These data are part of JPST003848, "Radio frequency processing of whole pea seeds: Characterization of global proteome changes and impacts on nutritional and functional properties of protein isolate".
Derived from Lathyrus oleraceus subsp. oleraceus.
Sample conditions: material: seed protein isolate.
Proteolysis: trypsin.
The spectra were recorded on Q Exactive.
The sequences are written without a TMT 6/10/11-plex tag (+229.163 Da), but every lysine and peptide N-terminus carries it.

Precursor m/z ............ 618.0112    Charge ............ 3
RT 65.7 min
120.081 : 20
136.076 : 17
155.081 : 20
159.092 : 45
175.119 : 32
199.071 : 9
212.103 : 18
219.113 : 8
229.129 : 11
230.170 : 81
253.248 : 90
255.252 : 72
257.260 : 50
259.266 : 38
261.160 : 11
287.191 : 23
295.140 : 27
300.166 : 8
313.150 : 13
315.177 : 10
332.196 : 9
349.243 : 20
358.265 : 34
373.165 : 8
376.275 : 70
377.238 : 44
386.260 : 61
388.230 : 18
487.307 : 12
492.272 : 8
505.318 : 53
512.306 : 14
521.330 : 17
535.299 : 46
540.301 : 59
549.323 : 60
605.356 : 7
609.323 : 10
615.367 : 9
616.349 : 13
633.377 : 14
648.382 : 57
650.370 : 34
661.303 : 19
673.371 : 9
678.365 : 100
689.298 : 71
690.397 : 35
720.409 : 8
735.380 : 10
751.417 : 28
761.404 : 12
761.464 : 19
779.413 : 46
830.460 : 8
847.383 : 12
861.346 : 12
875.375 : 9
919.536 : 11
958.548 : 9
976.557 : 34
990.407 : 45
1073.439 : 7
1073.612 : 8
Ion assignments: 175.12 is y1 +R, 388.23 is y4 +AAA, 535.30 is y5 +F, 648.38 is y6 +L, 761.46 is y7 +I, 919.54 is y9 +GT, 976.56 is y10 +G, 1073.61 is y11 +P, 287.19 is b1 +G, 386.26 is b2 +V, 549.32 is b3 +Y, 678.37 is b4 +E, 779.41 is b5 +T, 229.13 is y2-NH3, 300.17 is y3-NH3, 958.55 is y10-H2O, 761.40 is b5-H2O, 358.27 is a2, 521.33 is a3, 650.37 is a4, 751.42 is a5, 212.10 is internal-PGG, 313.15 is internal-TPGG, 332.20 is internal-LFA, 120.08 is immonium F, 136.08 is immonium Y, 230.17 is intact tag
Putative peptide: GVYETPGGTILFAAAR
Match probability: 99%
Chemical formula: C82[13C]4H135N20[15N]O24
Calculated mass: 1851.0093 Da
Mass error: +1.3 ppm
Share of listed intensity explained: 46%
Bonds covered: 12 of 15
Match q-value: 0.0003